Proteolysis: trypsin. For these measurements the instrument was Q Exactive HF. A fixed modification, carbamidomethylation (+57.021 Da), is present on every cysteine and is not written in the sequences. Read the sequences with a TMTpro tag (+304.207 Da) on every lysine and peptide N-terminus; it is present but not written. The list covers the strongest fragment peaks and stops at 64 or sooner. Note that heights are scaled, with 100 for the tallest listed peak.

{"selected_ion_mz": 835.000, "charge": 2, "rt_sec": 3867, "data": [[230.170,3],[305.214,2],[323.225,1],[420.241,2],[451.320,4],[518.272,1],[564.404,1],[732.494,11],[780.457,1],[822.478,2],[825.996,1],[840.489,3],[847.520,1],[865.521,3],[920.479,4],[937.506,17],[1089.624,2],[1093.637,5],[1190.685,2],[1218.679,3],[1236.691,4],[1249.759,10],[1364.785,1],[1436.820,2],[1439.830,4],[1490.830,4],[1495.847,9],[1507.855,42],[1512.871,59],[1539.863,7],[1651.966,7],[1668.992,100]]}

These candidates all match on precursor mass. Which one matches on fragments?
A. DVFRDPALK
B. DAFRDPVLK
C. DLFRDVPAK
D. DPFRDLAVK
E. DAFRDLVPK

DVFRDPALK, listed as A.

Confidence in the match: 0.99
Interpreted peaks:
1668.992	precursor
937.506	b5
732.494	y4
1249.759	y8
920.479	b5-NH3
451.320	y1
1218.679	b8
1190.685	a8
822.478	b4
420.241	b1
305.214	intact tag
847.520	y5
564.404	y2
825.996	precursor-H2O 2+